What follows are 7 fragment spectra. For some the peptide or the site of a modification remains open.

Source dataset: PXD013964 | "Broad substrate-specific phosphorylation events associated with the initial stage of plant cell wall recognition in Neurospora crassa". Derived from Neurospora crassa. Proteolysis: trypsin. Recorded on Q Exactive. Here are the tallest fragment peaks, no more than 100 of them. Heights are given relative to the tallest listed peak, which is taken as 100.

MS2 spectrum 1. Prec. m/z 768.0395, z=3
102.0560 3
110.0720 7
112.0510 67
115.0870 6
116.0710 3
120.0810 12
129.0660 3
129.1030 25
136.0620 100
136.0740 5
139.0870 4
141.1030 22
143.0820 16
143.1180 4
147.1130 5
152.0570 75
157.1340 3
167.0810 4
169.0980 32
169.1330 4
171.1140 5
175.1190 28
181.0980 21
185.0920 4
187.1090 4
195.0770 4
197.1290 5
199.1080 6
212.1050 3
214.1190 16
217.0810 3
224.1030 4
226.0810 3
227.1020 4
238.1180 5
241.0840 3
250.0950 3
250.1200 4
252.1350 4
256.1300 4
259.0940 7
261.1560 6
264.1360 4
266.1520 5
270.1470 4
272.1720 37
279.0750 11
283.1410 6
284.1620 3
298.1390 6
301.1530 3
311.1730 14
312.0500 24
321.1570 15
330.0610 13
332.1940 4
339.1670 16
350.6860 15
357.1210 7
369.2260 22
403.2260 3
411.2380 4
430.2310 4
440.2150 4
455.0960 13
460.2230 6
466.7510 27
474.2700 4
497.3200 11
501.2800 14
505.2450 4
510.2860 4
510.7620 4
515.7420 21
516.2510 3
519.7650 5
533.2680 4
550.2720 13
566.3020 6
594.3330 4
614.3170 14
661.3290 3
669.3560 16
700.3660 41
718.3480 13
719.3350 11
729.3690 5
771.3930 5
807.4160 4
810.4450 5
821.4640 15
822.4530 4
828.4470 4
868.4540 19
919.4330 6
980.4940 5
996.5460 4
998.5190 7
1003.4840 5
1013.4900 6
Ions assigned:
* 147.1130 = y1
* 261.1560 = y3
* 332.1940 = y4
* 403.2260 = y5
* 474.2700 = y6
* 700.3660 = y8
* 350.6860 = y8++
* 771.3930 = y9
* 868.4540 = y10
* 430.2310 = b4
* 614.3170 = b6
* 810.4450 = b8
* 998.5190 = b10
* 129.1030 = y1-H2O
* 187.1090 = y2-NH3
* 519.7650 = y12-H3PO4++
* 311.1730 = b3-H2O
* 102.0560 = imm. E
Best match: KAETPSPVSTPAST(ph)PAPEAAAGGK
Reliability: 0.60
Other contenders: KAETPSPVSTPAS(ph)TPAPEAAAGGK (confidence 0.30)
Too few site-determining ions to place the modification firmly.
Protein match: Eukaryotic translation initiation factor 5B (NCU05270, Q7S829)

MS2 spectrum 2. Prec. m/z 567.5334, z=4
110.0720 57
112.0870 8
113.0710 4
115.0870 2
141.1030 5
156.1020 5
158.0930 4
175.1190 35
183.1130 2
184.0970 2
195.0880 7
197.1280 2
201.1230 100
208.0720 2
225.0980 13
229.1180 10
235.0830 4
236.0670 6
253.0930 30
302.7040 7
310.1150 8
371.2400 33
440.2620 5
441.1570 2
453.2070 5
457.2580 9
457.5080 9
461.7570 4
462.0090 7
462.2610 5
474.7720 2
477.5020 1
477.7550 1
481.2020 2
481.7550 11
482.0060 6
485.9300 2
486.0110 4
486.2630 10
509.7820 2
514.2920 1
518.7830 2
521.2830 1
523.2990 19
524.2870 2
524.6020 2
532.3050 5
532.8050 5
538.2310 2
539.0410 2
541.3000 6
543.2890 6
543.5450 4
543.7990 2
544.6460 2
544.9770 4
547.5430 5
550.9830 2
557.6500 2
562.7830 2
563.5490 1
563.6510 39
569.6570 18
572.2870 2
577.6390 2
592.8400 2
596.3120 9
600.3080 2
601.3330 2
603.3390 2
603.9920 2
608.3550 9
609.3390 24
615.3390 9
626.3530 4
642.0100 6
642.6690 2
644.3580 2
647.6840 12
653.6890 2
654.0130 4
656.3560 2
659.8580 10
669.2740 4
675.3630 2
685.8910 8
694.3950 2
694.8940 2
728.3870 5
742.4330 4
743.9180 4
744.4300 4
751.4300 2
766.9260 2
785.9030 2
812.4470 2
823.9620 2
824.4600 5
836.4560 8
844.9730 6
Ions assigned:
* 175.1190 = y1
* 371.2400 = y3
* 572.2870 = y10++
* 596.3120 = y16+++
* 229.1180 = b2
* 481.2020 = b4
* 538.2310 = b5
* 669.2740 = b6
* 562.7830 = b10++
* 158.0930 = y1-NH3
* 440.2620 = y4-H3PO4
* 608.3550 = y6-H3PO4
* 474.7720 = y9-H3PO4++
* 523.2990 = y10-H3PO4++
* 694.3950 = y13-H3PO4++
* 844.9730 = y16-H3PO4++
* 201.1230 = a2
* 453.2070 = a4
* 195.0880 = int. HG
* 197.1280 = int. PV
* 225.0980 = int. DH-CO
* 253.0930 = int. DH
* 310.1150 = int. DHG
* 441.1570 = int. DHGM
* 110.0720 = imm. H
* 112.0870 = imm. R-NH3
* 694.8940 = y13-H3PO4++ isotope
Best match: DIDHGMISVRPPSRPAS(ph)PVR
Reliability: 0.90
Other contenders: DIDHGMISVRPPS(ph)RPASPVR (confidence 0.05)
Too few site-determining ions to place the modification firmly.
Protein match: DUF8035 domain-containing protein (NCU00627, Q7SI25)

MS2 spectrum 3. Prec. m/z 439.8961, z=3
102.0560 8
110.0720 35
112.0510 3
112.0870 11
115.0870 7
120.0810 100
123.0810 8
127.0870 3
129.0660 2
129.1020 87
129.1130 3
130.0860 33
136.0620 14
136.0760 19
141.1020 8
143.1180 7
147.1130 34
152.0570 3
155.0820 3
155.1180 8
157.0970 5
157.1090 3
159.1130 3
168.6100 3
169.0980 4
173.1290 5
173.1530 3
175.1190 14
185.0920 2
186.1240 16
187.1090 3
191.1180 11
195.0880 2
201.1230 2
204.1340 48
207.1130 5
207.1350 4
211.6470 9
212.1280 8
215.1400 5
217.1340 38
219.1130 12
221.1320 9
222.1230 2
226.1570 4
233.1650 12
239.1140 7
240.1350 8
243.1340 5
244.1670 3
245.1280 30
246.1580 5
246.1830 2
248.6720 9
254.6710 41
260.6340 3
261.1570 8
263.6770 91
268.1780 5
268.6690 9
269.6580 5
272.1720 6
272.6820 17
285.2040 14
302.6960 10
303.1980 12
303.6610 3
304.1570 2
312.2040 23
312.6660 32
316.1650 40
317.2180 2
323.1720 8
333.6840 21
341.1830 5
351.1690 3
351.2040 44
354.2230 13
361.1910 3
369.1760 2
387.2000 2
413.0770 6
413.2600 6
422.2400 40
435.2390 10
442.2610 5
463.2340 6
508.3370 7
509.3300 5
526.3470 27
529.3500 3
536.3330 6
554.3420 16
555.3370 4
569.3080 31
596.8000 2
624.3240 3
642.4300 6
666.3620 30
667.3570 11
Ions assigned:
* 147.1130 = y1
* 204.1340 = y2
* 351.2040 = y3
* 422.2400 = y4
* 569.3080 = y5
* 666.3620 = y6
* 333.6840 = y6++
* 285.2040 = b2
* 129.1020 = y1-H2O
* 130.0860 = y1-NH3
* 186.1240 = y2-H2O
* 187.1090 = y2-NH3
* 268.1780 = b2-NH3
* 354.2230 = b3-H2O
* 221.1320 = b4-H3PO4++
* 554.3420 = b5-H3PO4
* 129.1130 = a1
* 316.1650 = int. PFA
* 463.2340 = int. PFAF
* 112.0870 = imm. R-NH3
* 120.0810 = imm. F
Best match: RKSS(ph)LPFAFGK
Reliability: 0.50
Other contenders: RKS(ph)SLPFAFGK (confidence 0.50)
Too few site-determining ions to place the modification firmly.
Protein match: PH domain-containing protein (NCU00935, Q7SFB2)

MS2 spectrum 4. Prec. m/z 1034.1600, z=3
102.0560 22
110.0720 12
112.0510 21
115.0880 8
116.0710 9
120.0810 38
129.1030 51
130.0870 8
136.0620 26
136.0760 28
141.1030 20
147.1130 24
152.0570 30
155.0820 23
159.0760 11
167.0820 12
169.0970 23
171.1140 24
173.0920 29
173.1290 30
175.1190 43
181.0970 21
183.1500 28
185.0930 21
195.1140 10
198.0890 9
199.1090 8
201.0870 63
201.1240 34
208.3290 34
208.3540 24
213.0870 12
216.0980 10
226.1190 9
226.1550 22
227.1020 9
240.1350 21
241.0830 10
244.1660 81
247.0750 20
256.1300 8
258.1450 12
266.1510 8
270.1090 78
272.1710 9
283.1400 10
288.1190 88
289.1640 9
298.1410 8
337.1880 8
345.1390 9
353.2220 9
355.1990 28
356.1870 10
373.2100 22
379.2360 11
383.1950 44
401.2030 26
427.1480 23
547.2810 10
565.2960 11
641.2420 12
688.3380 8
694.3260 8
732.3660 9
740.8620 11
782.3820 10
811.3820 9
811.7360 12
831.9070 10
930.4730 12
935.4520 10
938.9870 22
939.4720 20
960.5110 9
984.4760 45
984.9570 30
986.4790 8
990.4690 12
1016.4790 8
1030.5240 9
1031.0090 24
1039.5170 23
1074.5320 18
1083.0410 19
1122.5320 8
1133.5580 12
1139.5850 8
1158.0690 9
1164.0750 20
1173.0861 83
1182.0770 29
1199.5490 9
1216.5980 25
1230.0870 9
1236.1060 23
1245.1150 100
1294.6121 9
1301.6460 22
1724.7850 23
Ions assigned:
* 175.1190 = y1
* 289.1640 = y3
* 782.3820 = y8
* 740.8620 = y15++
* 938.9870 = y19++
* 1039.5170 = y22++
* 1083.0410 = y23++
* 1133.5580 = y24++
* 1182.0770 = y25++
* 201.0870 = b2
* 288.1190 = b3
* 401.2030 = b4
* 688.3380 = y14-H2O++
* 831.9070 = y17-H2O++
* 930.4730 = y19-NH3++
* 1031.0090 = y22-NH3++
* 1173.0861 = y25-H2O++
* 1216.5980 = y26-H3PO4++
* 1245.1150 = y27-H3PO4++
* 1301.6460 = y28-H3PO4++
* 270.1090 = b3-H2O
* 383.1950 = b4-H2O
* 173.0920 = a2
* 373.2100 = a4
* 167.0820 = int. SP-H2O
* 171.1140 = int. LG
* 173.1290 = int. SL-CO
* 181.0970 = int. PT-H2O
* 185.0930 = int. SP
* 199.1090 = int. PT
* 201.1240 = int. SL
* 102.0560 = imm. E
* 136.0760 = imm. Y
Best match: AESLLGS(ph)PTSGGSPVSLSPRPSSSVSGSYGGR
Reliability: 0.85
Other contenders: other (confidence 0.15)
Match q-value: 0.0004; Protein match: prephenate dehydratase (NCU00409, U9W8M3)

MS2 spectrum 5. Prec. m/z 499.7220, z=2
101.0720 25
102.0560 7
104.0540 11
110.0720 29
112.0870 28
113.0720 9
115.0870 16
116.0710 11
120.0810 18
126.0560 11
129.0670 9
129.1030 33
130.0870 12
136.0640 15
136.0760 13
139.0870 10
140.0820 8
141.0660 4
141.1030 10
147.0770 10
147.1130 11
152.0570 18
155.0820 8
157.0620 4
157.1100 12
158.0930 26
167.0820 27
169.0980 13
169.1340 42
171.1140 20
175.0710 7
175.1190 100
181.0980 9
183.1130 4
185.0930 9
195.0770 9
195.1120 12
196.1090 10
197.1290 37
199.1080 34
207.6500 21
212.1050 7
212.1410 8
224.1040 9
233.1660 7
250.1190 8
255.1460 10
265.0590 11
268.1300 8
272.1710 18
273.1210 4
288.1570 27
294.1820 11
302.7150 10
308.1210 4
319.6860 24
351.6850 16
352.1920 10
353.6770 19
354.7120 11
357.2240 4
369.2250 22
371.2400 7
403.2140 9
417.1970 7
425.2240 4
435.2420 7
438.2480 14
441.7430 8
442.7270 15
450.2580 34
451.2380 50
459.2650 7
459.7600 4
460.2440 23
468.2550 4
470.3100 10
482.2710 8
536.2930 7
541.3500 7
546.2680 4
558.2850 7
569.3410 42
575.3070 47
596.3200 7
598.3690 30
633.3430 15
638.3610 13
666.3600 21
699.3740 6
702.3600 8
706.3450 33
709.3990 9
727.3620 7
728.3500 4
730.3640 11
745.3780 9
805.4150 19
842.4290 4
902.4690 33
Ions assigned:
* 175.1190 = y1
* 435.2420 = y3
* 536.2930 = y4
* 633.3430 = y5
* 199.1080 = b2
* 157.1100 = y1-H2O
* 158.0930 = y1-NH3
* 371.2400 = y3-CH4SO
* 569.3410 = y5-CH4SO
* 702.3600 = y6-H3PO4
* 351.6850 = y6-H3PO4++
* 181.0980 = b2-H2O
* 268.1300 = b3-H3PO4
* 171.1140 = a2
* 104.0540 = imm. M
* 112.0870 = imm. R-NH3
Best match: TPS(ph)PTLM(ox)R
Reliability: 0.98
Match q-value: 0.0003; Protein match: polynucleotide adenylyltransferase (NCU00538, Q7SDK6)

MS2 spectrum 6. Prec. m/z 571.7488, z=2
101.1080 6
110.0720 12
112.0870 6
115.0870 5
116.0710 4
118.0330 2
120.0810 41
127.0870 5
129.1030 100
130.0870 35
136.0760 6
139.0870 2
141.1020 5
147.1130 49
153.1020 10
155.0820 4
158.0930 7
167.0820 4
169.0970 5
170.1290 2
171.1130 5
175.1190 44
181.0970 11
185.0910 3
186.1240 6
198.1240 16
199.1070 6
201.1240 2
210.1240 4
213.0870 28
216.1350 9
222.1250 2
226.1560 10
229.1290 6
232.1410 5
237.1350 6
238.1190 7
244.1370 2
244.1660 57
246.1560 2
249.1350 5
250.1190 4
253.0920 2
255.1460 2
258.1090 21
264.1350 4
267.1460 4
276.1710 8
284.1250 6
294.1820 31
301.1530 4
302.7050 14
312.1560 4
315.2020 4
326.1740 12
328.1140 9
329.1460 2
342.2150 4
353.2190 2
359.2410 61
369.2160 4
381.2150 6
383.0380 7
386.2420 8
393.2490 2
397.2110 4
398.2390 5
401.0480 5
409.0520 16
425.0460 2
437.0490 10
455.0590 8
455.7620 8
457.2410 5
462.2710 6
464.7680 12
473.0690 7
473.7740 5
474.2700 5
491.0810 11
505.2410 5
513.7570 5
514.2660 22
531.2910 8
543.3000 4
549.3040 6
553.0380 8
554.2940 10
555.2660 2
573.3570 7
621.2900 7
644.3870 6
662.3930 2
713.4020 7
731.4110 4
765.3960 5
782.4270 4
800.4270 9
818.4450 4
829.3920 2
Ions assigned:
* 147.1130 = y1
* 294.1820 = y2
* 393.2490 = y3
* 216.1350 = b2
* 129.1030 = y1-H2O
* 130.0870 = y1-NH3
* 276.1710 = y2-H2O
* 462.2710 = y4-H3PO4
* 549.3040 = y5-H3PO4
* 662.3930 = y6-H3PO4
* 829.3920 = y7-H3PO4
* 198.1240 = b2-H2O
* 199.1070 = b2-NH3
* 398.2390 = b4-H3PO4
* 101.1080 = a1
* 120.0810 = imm. F
Best match: KSS(ph)ISS(ph)VFK
Reliability: 0.75
Other contenders: KSS(ph)IS(ph)SVFK (confidence 0.15)
Too few site-determining ions to place the modification firmly.
Protein match: Uncharacterized protein (NCU01283, V5IMD1)

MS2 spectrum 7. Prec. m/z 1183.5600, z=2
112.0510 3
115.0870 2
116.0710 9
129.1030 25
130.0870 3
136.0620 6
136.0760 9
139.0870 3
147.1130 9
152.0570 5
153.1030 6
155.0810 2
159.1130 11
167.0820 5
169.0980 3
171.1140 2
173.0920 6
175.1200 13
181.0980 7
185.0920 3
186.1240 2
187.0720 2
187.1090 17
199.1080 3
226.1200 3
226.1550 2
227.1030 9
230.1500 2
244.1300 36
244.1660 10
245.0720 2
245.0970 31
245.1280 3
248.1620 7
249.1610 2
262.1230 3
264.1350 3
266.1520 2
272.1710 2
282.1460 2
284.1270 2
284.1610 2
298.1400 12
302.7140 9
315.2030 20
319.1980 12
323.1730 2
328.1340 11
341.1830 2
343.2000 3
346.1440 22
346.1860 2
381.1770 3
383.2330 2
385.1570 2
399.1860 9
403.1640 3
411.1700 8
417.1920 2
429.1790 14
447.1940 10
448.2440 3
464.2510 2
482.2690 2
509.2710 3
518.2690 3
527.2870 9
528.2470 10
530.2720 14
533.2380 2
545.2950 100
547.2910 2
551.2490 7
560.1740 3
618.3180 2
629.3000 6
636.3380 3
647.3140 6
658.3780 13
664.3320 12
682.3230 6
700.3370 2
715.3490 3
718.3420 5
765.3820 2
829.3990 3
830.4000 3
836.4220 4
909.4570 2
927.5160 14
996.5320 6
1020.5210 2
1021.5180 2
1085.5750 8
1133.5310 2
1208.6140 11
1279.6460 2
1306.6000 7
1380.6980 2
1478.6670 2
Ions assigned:
* 147.1130 = y1
* 248.1620 = y2
* 319.1980 = y3
* 448.2440 = y4
* 545.2950 = y5
* 658.3780 = y6
* 927.5160 = y9
* 1306.6000 = y12
* 1478.6670 = y14
* 187.1090 = b2
* 244.1300 = b3
* 343.2000 = b4
* 129.1030 = y1-H2O
* 130.0870 = y1-NH3
* 230.1500 = y2-H2O
* 527.2870 = y5-H2O
* 996.5320 = y10-H3PO4
* 1208.6140 = y12-H3PO4
* 1279.6460 = y13-H3PO4
* 1380.6980 = y14-H3PO4
* 169.0980 = b2-H2O
* 226.1200 = b3-H2O
* 159.1130 = a2
* 315.2030 = a4
* 284.1270 = int. APD
* 298.1400 = int. PEA
* 328.1340 = int. PM(ox)T-H2O
* 346.1440 = int. PM(ox)T
* 383.2330 = int. PTAI
* 399.1860 = int. PEAT
* 447.1940 = int. PM(ox)TT
* 647.3140 = int. PM(ox)TTVT
Best match: SVGVPM(ox)TTVTAPDS(ph)PTAIPEATK
Reliability: 0.99
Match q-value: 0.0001; Protein match: Phosphodiesterase (acon-2, U9W570)